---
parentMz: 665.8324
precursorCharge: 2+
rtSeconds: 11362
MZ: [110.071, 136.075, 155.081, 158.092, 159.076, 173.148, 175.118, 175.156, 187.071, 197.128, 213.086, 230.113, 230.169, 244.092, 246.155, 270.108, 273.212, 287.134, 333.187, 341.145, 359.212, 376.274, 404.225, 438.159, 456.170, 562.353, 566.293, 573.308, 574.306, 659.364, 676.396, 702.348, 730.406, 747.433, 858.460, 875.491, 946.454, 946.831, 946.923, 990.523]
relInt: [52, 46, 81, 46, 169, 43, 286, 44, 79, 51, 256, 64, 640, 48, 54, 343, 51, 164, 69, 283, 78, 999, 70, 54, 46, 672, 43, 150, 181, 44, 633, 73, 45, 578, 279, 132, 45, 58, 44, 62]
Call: DAGPDQANWK(tmt)
ID confidence: 0.99
Modifications: a TMT 6/10/11-plex tag on K10
Matched intensity: 76%
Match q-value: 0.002
Source protein: Calpain catalytic domain-containing protein (CHLRE_17g728300v5, A0A2K3CQR8)
Measured neutral mass: 1329.650 Da
Residues the ladder does not order: D1-A2
Fragment matches: 155.081 int. GP; 159.076 a2; 187.071 b2; 213.086 int. PD; 230.169 whole tag; 244.092 b3; 270.108 int. GPD; 341.145 b4; 376.274 y1; 438.159 b5-H2O; 456.170 b5; 562.353 y2; 659.364 y3-NH3; 676.396 y3; 730.406 y4-NH3; 747.433 y4; 858.460 y5-NH3; 875.491 y5; 990.523 y6

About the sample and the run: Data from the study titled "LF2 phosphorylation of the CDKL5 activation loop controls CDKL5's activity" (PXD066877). The sample originates from Chlamydomonas reinhardtii. Sample details: method: TMT 6-plex, Q Exactive Plus. Proteolysis: trypsin. The data were collected using HCD fragmentation.